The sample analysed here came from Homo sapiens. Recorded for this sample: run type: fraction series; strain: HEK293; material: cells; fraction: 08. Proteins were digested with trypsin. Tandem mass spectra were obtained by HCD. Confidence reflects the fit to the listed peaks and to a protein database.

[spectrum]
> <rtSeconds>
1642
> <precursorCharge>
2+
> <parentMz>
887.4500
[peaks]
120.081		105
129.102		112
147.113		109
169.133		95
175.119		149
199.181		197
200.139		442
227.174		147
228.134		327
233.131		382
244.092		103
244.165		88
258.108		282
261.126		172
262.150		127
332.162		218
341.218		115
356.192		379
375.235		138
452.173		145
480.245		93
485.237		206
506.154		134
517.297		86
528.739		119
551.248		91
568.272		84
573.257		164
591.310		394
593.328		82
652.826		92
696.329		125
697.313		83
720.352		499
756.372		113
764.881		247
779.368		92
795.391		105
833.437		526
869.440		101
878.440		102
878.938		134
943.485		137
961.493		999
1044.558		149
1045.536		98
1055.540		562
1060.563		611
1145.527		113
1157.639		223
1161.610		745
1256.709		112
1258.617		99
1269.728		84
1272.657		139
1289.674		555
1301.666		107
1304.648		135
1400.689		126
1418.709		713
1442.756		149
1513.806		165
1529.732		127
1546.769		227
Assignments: 175.119 is y(1); 200.139 is a(2); 228.134 is b(2); 258.108 is QE internal; 262.150 is y(2); 341.218 is VQL internal; 356.192 is b(3); 375.235 is y(3); 485.237 is b(4); 591.310 is y(5); 696.329 is b(6)-H2O; 697.313 is b(6)-NH3; 720.352 is y(6); 764.881 is y(13)-H2O++; 833.437 is y(7); 878.440 is prec-H2O++; 878.938 is prec-NH3++; 943.485 is y(8)-H2O; 961.493 is y(8); 1060.563 is y(9); 1161.610 is y(10); 1289.674 is y(11); 1400.689 is y(12)-H2O; 1418.709 is y(12); 1529.732 is y(13)-NH3; 1546.769 is y(13)
Candidates, best first:
* NLQEQTVQLQ[+0.9840]SELSR, confident
Modified residues: deamidation on Q10
Calculated monoisotopic mass: 1772.8905 Da
Mass error: -2.8 ppm
Cleavages seen: 12 of 14
Neutral mass: 1772.885 Da
Residues whose order the peaks leave open: N1-L2, S11-E12